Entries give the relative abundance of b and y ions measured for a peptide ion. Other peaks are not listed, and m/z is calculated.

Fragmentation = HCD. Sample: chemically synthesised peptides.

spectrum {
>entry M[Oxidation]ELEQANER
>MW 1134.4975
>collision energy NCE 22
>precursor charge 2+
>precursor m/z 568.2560
| Ion m/z | relative abundance | Annotation |
| ----- | ----- | ----- |
| 175.119 | 8 | y1+ |
| 277.085 | 85 | b2+ |
| 304.162 | 9 | y2+ |
| 373.675 | 1 | y6++ |
| 390.169 | 69 | b3+ |
| 418.204 | 25 | y3+ |
| 430.217 | 7 | y7++ |
| 489.242 | 43 | y4+ |
| 519.212 | 33 | b4+ |
| 617.300 | 63 | y5+ |
| 647.271 | 13 | b5+ |
| 718.308 | 9 | b6+ |
| 746.343 | 100 | y6+ |
| 832.351 | 3 | b7+ |
| 859.427 | 84 | y7+ |
| 961.393 | 3 | b8+ |
| 988.469 | 8 | y8+ |
}

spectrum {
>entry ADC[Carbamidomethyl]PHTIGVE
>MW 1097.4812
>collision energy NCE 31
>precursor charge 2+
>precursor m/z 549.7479
| Ion m/z | relative abundance | Annotation |
| ----- | ----- | ----- |
| 148.060 | 100 | y1+ |
| 187.071 | 15 | b2+ |
| 247.129 | 13 | y2+ |
| 304.150 | 4 | y3+ |
| 341.634 | 1 | b6++ |
| 347.102 | 11 | b3+ |
| 417.234 | 2 | y4+ |
| 426.687 | 10 | b8++ |
| 456.716 | 4 | y8++ |
| 476.221 | 3 | b9++ |
| 518.282 | 2 | y5+ |
| 581.214 | 7 | b5+ |
| 655.341 | 8 | y6+ |
| 682.261 | 12 | b6+ |
| 752.394 | 23 | y7+ |
| 795.345 | 13 | b7+ |
| 852.367 | 58 | b8+ |
| 912.424 | 8 | y8+ |
| 951.435 | 28 | b9+ |
| 1027.451 | 2 | y9+ |
}

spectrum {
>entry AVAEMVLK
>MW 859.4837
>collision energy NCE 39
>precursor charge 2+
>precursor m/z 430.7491
| Ion m/z | relative abundance | Annotation |
| ----- | ----- | ----- |
| 147.113 | 66 | y1+ |
| 171.113 | 72 | b2+ |
| 242.150 | 2 | b3+ |
| 260.197 | 100 | y2+ |
| 359.265 | 29 | y3+ |
| 490.306 | 34 | y4+ |
| 619.348 | 15 | y5+ |
| 690.385 | 51 | y6+ |
}

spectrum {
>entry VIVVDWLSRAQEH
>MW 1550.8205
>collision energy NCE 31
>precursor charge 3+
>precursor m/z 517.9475
| Ion m/z | relative abundance | Annotation |
| ----- | ----- | ----- |
| 156.077 | 54 | y1+ |
| 213.160 | 48 | b2+ |
| 285.119 | 8 | y2+ |
| 312.228 | 6 | b3+ |
| 413.178 | 1 | y3+ |
| 420.720 | 1 | y7++ |
| 484.215 | 3 | y4+ |
| 513.759 | 22 | y8++ |
| 571.273 | 33 | y9++ |
| 620.807 | 46 | y10++ |
| 640.316 | 3 | y5+ |
| 670.341 | 100 | y11++ |
| 726.883 | 11 | y12++ |
| 727.348 | 22 | y6+ |
| 840.432 | 12 | y7+ |
| 1026.512 | 7 | y8+ |
| 1141.538 | 14 | y9+ |
| 1240.607 | 2 | y10+ |
}

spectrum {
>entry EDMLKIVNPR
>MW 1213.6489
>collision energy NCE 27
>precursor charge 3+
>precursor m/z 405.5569
| Ion m/z | relative abundance | Annotation |
| ----- | ----- | ----- |
| 136.589 | 6 | y2++ |
| 175.119 | 26 | y1+ |
| 243.145 | 2 | y4++ |
| 245.077 | 7 | b2+ |
| 272.172 | 80 | y2+ |
| 363.735 | 65 | y6++ |
| 376.117 | 3 | b3+ |
| 386.215 | 100 | y3+ |
| 420.277 | 39 | y7++ |
| 485.283 | 94 | y4+ |
| 485.797 | 30 | y8++ |
| 489.201 | 1 | b4+ |
| 543.310 | 24 | y9++ |
| 598.367 | 74 | y5+ |
| 726.462 | 17 | y6+ |
| 730.380 | 2 | b6+ |
| 839.546 | 3 | y7+ |
}

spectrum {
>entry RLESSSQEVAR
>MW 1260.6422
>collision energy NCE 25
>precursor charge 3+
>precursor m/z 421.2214
| Ion m/z | relative abundance | Annotation |
| ----- | ----- | ----- |
| 173.116 | 2 | y3++ |
| 175.119 | 13 | y1+ |
| 200.121 | 1 | b3++ |
| 246.156 | 28 | y2+ |
| 270.192 | 5 | b2+ |
| 287.153 | 1 | b5++ |
| 301.666 | 5 | y5++ |
| 330.669 | 2 | b6++ |
| 345.182 | 4 | y6++ |
| 345.224 | 54 | y3+ |
| 399.235 | 20 | b3+ |
| 459.220 | 3 | b8++ |
| 474.267 | 100 | y4+ |
| 486.267 | 27 | b4+ |
| 573.299 | 53 | b5+ |
| 602.326 | 35 | y5+ |
| 660.331 | 31 | b6+ |
| 689.358 | 10 | y6+ |
| 788.390 | 16 | b7+ |
| 917.432 | 8 | b8+ |
}

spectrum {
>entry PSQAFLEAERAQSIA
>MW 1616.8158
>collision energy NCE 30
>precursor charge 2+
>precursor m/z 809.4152
| Ion m/z | relative abundance | Annotation |
| ----- | ----- | ----- |
| 185.092 | 22 | b2+ |
| 203.139 | 7 | y2+ |
| 290.171 | 4 | y3+ |
| 313.151 | 75 | b3+ |
| 384.188 | 80 | b4+ |
| 418.230 | 2 | y4+ |
| 489.267 | 2 | y5+ |
| 531.256 | 42 | b5+ |
| 565.285 | 5 | b10++ |
| 600.804 | 4 | b11++ |
| 644.340 | 17 | b6+ |
| 645.368 | 24 | y6+ |
| 664.833 | 21 | b12++ |
| 708.349 | 40 | b13++ |
| 764.891 | 5 | b14++ |
| 773.383 | 13 | b7+ |
| 774.410 | 26 | y7+ |
| 844.420 | 4 | b8+ |
| 845.448 | 65 | y8+ |
| 973.463 | 2 | b9+ |
| 974.490 | 88 | y9+ |
| 1087.574 | 100 | y10+ |
| 1129.564 | 6 | b10+ |
| 1200.601 | 8 | b11+ |
| 1234.643 | 88 | y11+ |
| 1305.680 | 53 | y12+ |
| 1328.659 | 9 | b12+ |
| 1415.691 | 7 | b13+ |
| 1433.738 | 12 | y13+ |
| 1520.770 | 18 | y14+ |
}

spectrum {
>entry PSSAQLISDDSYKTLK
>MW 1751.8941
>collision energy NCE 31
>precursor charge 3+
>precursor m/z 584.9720
| Ion m/z | relative abundance | Annotation |
| ----- | ----- | ----- |
| 147.113 | 11 | y1+ |
| 185.092 | 8 | b2+ |
| 260.197 | 2 | y2+ |
| 272.124 | 3 | b3+ |
| 343.161 | 9 | b4+ |
| 361.245 | 7 | y3+ |
| 370.221 | 2 | y6++ |
| 427.735 | 8 | y7++ |
| 471.220 | 47 | b5+ |
| 485.248 | 2 | y8++ |
| 489.340 | 8 | y4+ |
| 528.764 | 18 | y9++ |
| 584.304 | 82 | b6+ |
| 585.306 | 80 | y10++ |
| 641.848 | 2 | y11++ |
| 652.403 | 7 | y5+ |
| 697.388 | 14 | b7+ |
| 705.877 | 2 | y12++ |
| 739.435 | 14 | y6+ |
| 741.396 | 5 | y13++ |
| 784.912 | 9 | y14++ |
| 828.428 | 17 | y15++ |
| 854.462 | 17 | y7+ |
| 969.489 | 20 | y8+ |
| 1056.521 | 100 | y9+ |
| 1169.605 | 22 | y10+ |
| 1282.689 | 8 | y11+ |
}